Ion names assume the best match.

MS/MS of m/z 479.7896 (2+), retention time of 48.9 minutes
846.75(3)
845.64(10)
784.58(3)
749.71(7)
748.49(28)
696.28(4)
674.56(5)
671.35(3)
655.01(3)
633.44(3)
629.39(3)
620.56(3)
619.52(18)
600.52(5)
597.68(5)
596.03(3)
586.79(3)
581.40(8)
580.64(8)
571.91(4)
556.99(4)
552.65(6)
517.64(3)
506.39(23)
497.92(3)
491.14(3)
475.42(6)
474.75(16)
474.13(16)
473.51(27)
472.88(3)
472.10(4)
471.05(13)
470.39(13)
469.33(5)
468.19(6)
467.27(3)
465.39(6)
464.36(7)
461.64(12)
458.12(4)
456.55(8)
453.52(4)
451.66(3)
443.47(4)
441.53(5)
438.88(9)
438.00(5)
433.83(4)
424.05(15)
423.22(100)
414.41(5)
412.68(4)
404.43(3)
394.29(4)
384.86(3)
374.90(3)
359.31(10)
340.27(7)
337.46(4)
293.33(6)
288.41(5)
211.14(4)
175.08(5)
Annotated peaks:
211.14 b2
288.41 y2
340.27 b3
359.31 y3
423.22 y7^2
471.05 parent-18^2
506.39 y4
600.52 b5
619.52 y5
620.56 y5 M+1
671.35 b6
748.49 y6
784.58 b7
845.64 y7
846.75 y7 M+1
Peptide call: LPELFALR [firm, 99%]
PTMs: none
Elemental formula: C46H75N11O11
Monoisotopic mass: 957.5648 Da
Error: -0.1 ppm
Matched intensity: 44%
Measured neutral mass: 957.565 Da
Order taken from the database: none

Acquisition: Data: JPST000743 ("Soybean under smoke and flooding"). Conditions of this sample: organism: Glycine max. The digestion used trypsin. Run on LTQ Orbitrap. Expect fragment mass errors of up to 0.5 m/z.